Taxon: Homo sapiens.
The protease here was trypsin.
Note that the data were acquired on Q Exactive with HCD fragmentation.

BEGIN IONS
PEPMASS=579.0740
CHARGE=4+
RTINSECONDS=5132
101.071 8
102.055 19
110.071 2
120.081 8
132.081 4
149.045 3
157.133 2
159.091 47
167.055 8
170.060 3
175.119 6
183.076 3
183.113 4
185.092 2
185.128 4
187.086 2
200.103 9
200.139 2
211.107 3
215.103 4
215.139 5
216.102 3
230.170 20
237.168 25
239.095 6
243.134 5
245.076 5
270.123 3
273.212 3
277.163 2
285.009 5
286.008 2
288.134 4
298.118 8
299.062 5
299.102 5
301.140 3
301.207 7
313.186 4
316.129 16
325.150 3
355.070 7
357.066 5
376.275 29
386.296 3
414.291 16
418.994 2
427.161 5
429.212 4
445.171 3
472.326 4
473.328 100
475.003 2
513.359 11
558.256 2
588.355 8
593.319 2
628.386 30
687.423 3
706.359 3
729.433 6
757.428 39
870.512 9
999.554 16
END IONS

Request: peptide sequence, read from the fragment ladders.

The precursor appears at m/z 579.0740 with charge 4+; its neutral mass is 2312.267 Da.

Start at 19.018 (water plus a proton) and follow the y series from the C-terminus:
y1 376.275: +357.257 = K(+229.16)
y2 473.328: +97.053 = P
y3 588.355: +115.027 = D
y4 687.423: +99.068 = V
Interval from the last y ion to the full peptide (MH+): 1625.85 = unidentified residues

In the b series, reading runs from the N-terminus and begins at a proton (1.007):
b1 301.207: +300.200 = A with the terminal +229.16
b2 414.291: +113.084 = L/I
b3 513.359: +99.068 = V
b4 628.386: +115.027 = D
b5 757.428: +129.042 = E
b6 870.512: +113.084 = L/I
b7 999.554: +129.042 = E

Joining the ladders at b 999.554 and y 687.423: 627.30 = unidentified residues

Sequence with mass gaps: (+229.16)-ALVDELE[gap 627.30]VDPK(+229.16). L = Leu or Ile.

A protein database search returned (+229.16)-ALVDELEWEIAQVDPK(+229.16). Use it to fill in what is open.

627.30: WEIAQ, 627.302 by calculation
Its calculated mass is 2312.267 Da, and the precursor gives 2312.267.

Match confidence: 0.99
Labelled peaks: {"473.328": "y2", "159.091": "imm(W)", "757.428": "b5", "628.386": "b4", "376.275": "y1", "237.168": "y2^2+", "230.170": "whole tag", "102.055": "imm(E)", "414.291": "b2", "316.129": "int EW", "999.554": "b7", "513.359": "b3", "870.512": "b6", "200.103": "int AQ", "298.118": "int EW-18", "101.071": "imm(Q)", "588.355": "y3", "301.207": "b1", "729.433": "a5", "243.134": "int EL", "215.139": "int EL-28", "427.161": "int EWE-18", "245.076": "int DE", "215.103": "int VD", "288.134": "int EW-28", "313.186": "int IAQ", "429.212": "int LEW", "185.128": "int IA", "687.423": "y4", "273.212": "a1", "386.296": "a2", "445.171": "int EWE", "558.256": "int ELEW", "157.133": "int IA-28"}